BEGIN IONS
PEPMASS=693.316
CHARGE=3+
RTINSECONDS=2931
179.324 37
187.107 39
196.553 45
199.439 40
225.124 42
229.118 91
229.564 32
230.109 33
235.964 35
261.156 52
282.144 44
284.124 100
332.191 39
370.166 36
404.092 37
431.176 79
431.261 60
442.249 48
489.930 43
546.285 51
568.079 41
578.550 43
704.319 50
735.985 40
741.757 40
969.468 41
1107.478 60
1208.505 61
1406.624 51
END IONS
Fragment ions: 261.156 -> y2, 332.191 -> y3, 431.261 -> y4, 546.285 -> y5, 1107.478 -> y10, 1208.505 -> y11, 1406.624 -> y13, 431.176 -> b4, 284.124 -> b3-H2O
Possible sequences:
1. DSVEIQPTTGTDC[Carbamidomethyl]QDVANK (highly likely, 90%)
PTMs: carbamidomethylation on C13; Theoretical neutral mass: 2076.9270 Da; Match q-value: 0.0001; From protein: Fibrinogen gamma chain (FGG, A0A671YIN0); Residues: 163-181; Taxon: Sparus aurata; Measured neutral mass: 2076.926 Da; Residues the ladder does not order: D1-E4, I5-Q6, P7-T8, G10-Q14, N18-K19

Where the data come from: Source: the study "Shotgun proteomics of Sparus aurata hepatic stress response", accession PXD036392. Organism of origin: Sparus aurata. Experimental condition: material: liver; trial: net handling; time: 45 days. Digestion: trypsin. Which instrument? Q Exactive.